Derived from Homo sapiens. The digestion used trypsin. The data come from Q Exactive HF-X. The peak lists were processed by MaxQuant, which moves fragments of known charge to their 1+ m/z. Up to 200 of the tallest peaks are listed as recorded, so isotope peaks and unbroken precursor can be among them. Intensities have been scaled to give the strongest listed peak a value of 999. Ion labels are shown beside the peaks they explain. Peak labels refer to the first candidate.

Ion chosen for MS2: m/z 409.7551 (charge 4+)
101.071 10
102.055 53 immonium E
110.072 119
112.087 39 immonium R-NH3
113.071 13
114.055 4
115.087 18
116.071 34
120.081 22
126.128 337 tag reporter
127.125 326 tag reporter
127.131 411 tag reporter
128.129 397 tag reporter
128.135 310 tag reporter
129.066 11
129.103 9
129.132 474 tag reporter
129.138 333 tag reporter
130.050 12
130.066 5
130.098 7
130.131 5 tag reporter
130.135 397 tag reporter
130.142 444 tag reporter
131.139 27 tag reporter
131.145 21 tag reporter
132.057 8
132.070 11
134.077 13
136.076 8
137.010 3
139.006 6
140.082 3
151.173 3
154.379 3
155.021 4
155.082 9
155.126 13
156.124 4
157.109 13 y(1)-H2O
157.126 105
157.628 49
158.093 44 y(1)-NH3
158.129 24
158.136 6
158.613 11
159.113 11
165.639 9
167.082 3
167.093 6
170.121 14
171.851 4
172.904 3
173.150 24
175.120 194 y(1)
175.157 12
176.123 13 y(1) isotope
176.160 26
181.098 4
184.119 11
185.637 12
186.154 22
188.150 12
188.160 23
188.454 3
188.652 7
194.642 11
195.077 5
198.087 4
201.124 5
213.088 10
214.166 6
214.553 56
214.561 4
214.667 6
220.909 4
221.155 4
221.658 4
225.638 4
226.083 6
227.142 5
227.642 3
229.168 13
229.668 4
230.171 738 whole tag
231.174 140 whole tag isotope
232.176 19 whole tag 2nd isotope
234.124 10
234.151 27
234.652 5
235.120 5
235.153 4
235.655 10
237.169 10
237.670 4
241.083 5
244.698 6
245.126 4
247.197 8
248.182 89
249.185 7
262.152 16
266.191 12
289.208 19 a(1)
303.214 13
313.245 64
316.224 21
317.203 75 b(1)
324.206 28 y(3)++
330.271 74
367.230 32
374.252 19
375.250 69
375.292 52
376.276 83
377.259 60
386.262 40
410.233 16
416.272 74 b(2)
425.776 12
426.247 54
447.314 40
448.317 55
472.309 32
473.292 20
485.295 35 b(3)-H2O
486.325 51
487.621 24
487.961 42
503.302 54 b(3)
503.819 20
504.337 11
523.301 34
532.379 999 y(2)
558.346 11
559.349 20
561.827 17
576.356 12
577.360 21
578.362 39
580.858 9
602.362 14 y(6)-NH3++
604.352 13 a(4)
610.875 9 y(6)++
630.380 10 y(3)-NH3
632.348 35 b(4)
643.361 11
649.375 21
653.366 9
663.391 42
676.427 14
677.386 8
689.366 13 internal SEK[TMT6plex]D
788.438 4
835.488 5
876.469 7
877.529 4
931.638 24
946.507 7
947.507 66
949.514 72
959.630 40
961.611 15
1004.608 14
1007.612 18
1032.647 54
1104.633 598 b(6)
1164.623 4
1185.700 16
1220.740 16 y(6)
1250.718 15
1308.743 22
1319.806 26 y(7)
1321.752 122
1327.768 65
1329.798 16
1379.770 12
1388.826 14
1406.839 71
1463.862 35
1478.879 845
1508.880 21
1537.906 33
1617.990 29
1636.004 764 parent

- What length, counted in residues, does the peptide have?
  A total of 8 residues.

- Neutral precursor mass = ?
  It is 1634.991 Da, since (m/z − 1.00728) × 4 gives that value.

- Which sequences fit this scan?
    [TMT6plex]-SVSEK[TMT6plex]DK[TMT6plex]R, probability 99%

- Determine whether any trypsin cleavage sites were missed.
  Yes: after K5 and K7 (2 in all).

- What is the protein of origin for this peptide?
  E3 ubiquitin-protein ligase RBBP6 (RBBP6, Q7Z6E9), residues 1000 to 1007.